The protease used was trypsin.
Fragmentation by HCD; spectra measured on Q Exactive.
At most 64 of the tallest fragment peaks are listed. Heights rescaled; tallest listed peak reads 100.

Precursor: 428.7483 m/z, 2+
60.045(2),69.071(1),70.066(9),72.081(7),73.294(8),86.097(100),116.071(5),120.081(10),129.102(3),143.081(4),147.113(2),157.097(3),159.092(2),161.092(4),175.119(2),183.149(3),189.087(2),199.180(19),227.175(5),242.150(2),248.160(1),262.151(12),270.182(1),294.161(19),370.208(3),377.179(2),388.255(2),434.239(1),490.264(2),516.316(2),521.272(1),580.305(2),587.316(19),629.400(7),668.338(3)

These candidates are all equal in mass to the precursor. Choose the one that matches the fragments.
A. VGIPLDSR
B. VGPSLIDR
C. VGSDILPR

A
Matching the b and y ions to the spectrum gives 8 for A, 3 for B and 2 for C.

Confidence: 0.99
Fragment ions:
175.119 y1
262.151 y2
377.179 y3
490.264 y4
587.316 y5
294.161 y5^2+
157.097 b2
270.182 b3
370.208 y7-H2O^2+
129.102 a2
60.045 imm S
70.066 imm P
72.081 imm V
86.097 imm L/I